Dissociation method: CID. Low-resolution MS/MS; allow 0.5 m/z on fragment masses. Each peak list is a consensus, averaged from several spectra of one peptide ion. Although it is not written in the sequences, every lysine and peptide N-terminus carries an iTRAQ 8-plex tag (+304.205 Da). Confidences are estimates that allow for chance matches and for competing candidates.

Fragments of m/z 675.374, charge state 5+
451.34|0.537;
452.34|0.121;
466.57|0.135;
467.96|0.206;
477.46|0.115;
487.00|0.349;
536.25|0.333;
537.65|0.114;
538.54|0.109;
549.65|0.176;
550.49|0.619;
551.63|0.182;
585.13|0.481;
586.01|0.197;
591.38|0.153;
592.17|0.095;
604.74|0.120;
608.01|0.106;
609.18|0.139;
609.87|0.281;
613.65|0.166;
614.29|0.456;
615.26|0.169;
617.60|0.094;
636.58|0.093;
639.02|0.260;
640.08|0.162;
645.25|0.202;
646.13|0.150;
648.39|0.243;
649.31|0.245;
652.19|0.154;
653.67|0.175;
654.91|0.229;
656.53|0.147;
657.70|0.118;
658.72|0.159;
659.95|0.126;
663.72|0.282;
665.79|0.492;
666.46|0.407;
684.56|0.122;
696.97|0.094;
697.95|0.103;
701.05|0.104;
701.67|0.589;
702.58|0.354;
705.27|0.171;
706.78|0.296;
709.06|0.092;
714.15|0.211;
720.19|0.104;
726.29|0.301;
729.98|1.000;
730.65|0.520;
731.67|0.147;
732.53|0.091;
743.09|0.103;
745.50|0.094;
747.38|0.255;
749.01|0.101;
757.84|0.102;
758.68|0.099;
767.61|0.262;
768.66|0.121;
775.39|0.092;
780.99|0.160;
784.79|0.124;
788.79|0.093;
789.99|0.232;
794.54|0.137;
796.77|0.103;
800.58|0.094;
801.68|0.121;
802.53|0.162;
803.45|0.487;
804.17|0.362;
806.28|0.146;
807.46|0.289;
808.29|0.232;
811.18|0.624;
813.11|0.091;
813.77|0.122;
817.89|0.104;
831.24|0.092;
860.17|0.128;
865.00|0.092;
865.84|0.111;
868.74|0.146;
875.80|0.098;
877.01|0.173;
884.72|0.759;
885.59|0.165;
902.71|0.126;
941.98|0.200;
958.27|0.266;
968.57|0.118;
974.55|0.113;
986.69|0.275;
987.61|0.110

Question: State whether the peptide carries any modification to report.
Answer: No, there is none to report.

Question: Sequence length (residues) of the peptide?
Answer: The peptide has 28 residues.

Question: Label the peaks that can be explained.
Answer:
451.34 y1+ +K
550.49 y2+ +V
649.31 y3+ +V
811.18 y13++
884.72 y14++ +F
958.27 y15++ +F
986.69 y16++ +G
665.79 b11++
701.67 b12++ +A
729.98 b13++ +G
803.45 b14++ +F
877.01 b15++ +F
452.34 y1+ iso1
551.63 y2+ iso1

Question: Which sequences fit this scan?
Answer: AAAIHYGTGAIAGFFSNDAVTVGDLVVK
ID confidence: 99%